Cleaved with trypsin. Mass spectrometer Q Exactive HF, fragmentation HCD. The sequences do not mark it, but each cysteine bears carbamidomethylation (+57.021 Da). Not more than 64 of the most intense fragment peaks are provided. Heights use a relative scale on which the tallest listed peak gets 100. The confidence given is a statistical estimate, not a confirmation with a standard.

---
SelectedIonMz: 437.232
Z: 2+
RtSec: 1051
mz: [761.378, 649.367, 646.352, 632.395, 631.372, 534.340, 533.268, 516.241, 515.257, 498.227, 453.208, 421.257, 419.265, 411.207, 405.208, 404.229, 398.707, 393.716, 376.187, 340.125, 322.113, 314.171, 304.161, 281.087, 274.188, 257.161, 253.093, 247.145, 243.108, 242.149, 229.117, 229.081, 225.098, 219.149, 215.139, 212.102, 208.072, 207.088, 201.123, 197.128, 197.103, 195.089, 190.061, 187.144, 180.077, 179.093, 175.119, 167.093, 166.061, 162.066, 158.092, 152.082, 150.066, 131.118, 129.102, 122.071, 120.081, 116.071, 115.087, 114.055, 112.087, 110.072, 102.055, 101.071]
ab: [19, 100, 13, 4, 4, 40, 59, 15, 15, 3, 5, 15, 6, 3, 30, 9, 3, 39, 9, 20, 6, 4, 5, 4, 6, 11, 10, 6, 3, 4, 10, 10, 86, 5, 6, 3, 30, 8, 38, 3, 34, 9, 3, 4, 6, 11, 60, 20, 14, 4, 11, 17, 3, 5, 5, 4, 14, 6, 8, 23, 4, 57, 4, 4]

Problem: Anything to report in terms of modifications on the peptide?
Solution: No, there is none to report.

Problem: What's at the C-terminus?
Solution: Arginine, i.e. R.

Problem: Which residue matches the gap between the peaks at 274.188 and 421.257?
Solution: The match is phenylalanine (F): gap 147.069, residue mass 147.068.

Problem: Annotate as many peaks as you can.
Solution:
y1+ +R: 175.119
y2+ +V: 274.188
y3+ +F: 421.257
y4+ +I: 534.340
y5+ +D: 649.367
y6++ +H: 393.716
b2+ +SH: 225.098
b3+ +D: 340.125
b4+ +I: 453.208
y1-NH3+: 158.092
y2-NH3+: 257.161
y3-NH3+: 404.229
b2-H2O+: 207.088
b3-H2O+: 322.113
a2+: 197.103
int(DI-CO): 201.123
int(FV-CO): 219.149
int(DI): 229.117
int(FV): 247.145
int(HD): 253.093
int(DIF): 376.187
imm. H: 110.072
imm. R-NH3: 112.087
imm. F: 120.081

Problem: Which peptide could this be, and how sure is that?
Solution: SHDIFVR
P(correct): 99%

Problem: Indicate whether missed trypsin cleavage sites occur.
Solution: Zero.